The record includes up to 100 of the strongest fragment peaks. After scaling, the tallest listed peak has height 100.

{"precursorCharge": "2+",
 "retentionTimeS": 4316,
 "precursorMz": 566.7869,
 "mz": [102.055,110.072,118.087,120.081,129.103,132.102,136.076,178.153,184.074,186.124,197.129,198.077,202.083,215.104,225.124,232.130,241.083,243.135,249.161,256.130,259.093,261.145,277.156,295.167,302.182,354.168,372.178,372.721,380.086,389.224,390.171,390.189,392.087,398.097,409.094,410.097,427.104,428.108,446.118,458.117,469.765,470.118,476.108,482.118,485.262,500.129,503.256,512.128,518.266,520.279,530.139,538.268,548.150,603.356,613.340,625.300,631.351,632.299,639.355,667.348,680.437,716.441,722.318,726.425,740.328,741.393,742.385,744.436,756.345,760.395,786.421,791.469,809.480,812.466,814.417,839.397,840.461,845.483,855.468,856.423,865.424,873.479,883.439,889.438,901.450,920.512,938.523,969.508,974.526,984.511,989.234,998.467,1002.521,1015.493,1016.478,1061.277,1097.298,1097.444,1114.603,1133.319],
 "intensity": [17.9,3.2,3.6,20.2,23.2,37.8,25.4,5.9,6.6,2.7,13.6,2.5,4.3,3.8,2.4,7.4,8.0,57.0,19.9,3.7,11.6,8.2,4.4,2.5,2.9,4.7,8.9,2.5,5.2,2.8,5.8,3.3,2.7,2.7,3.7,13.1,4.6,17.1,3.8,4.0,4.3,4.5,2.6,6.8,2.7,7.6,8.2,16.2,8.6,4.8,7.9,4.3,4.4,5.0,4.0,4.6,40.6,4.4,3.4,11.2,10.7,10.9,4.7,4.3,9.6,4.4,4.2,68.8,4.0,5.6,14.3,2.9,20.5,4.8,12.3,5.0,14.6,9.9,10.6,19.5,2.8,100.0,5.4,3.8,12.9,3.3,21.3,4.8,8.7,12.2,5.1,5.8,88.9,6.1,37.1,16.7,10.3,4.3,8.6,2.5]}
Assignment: YLKDFFSNV 0.99
Chemical formula: C55H77N11O15
Matched intensity: 18%
Bonds covered: 7 of 8
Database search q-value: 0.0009
Precursor neutral mass: 1131.559 Da
Order not fixed by the main ion series: K3-D4
Assignments: {"y1": 118.087, "imm F": 120.081, "imm Y": 136.076, "y2-NH3": 215.104, "y2": 232.130, "a2": 249.161, "b2": 277.156, "y8²⁺": 485.262, "b4-NH3": 503.256, "b4": 520.279, "a5": 639.355, "b5": 667.348, "a6": 786.421, "b6": 814.417, "y7-NH3": 839.397, "y7": 856.423, "b7-H2O": 883.439, "b7": 901.450, "y8": 969.508, "b8-NH3": 998.467, "b8": 1015.493}

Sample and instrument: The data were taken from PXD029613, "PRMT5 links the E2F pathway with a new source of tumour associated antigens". The sample was sourced from Homo sapiens. Conditions of this sample: strain: HCT116; material: colon cancer cells. Protease: none. Recorded on Orbitrap Fusion Lumos.